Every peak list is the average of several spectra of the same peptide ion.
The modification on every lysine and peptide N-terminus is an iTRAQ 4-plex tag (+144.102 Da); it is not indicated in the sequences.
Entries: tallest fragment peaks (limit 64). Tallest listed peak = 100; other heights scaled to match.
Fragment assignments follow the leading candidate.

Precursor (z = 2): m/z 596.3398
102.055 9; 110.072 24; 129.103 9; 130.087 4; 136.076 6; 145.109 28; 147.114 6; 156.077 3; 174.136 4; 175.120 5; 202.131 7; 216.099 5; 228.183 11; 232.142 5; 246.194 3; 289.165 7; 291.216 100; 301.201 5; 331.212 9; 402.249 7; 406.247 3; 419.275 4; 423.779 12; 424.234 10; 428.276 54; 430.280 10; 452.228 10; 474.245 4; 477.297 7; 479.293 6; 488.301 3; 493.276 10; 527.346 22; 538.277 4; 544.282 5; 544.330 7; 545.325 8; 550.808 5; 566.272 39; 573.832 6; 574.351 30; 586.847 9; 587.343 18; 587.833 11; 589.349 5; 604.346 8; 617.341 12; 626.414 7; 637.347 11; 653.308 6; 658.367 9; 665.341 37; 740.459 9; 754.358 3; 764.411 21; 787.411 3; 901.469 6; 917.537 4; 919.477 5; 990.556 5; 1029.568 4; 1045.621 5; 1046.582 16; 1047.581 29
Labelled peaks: 110.072 (H immonium), 136.076 (Y immonium), 145.109 (tag ion), 174.136 (a1), 202.131 (b1), 289.165 (b2), 291.216 (y1), 424.234 (a3), 428.276 (y2), 452.228 (b3), 527.346 (y3), 538.277 (a4), 566.272 (b4), 587.343 (prec-H2O^2), 587.833 (prec-NH3^2), 626.414 (y4), 637.347 (a5), 665.341 (b5), 740.459 (y5), 764.411 (b6), 901.469 (b7), 990.556 (y7)
Match: GSYNVVHK
How sure: almost certain
Mods: only the fixed ones
Share of listed intensity explained: 58%
Protein's organism: Plasmodium falciparum
Order not shown by the fragments: none

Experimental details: Sample organism: Plasmodium falciparum. The fragmentation method was HCD.